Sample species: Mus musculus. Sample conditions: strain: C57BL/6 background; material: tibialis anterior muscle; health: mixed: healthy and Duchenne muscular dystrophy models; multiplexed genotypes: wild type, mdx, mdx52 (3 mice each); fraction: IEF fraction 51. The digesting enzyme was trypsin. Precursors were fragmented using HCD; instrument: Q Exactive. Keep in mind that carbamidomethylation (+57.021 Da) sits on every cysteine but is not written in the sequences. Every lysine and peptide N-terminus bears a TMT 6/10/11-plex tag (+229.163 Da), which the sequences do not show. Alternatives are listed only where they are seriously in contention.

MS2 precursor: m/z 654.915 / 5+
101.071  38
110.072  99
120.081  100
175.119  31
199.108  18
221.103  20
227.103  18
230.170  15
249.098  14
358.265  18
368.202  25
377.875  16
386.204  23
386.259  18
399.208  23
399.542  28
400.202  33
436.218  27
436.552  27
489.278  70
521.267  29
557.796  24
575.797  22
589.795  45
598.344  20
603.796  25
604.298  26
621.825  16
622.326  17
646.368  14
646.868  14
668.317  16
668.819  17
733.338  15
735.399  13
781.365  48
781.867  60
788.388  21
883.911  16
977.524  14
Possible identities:
1) GVM[Oxidation]EHLEHQAQGFPEEFRDSPDVTNR 99%
Chemical formula: C137[13C]4H213N40[15N]O47S | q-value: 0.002 | Taxon: Mus musculus
Ion assignments:
101.071  38 = Q immonium
110.072  99 = H immonium
120.081  100 = F immonium
175.119  31 = y1
199.108  18 = internal PE-CO
221.103  20 = ?
227.103  18 = internal PE
230.170  15 = tag ion
249.098  14 = ?
358.265  18 = a2
368.202  25 = ?
377.875  16 = ?
386.204  23 = ?
386.259  18 = b2
399.208  23 = ?
399.542  28 = ?
400.202  33 = b5++
436.218  27 = b9+++
436.552  27 = b9+++ 13C
489.278  70 = y4
521.267  29 = b7++
557.796  24 = ?
575.797  22 = ?
589.795  45 = b8++
598.344  20 = b4-CH4SO
603.796  25 = y10++
604.298  26 = y10++ 13C
621.825  16 = ?
622.326  17 = ?
646.368  14 = ?
646.868  14 = ?
668.317  16 = y11++
668.819  17 = y11++ 13C
733.338  15 = ?
735.399  13 = b5-CH4SO
781.365  48 = y13++
781.867  60 = y13++ 13C
788.388  21 = y7
883.911  16 = ?
977.524  14 = b7-CH4SO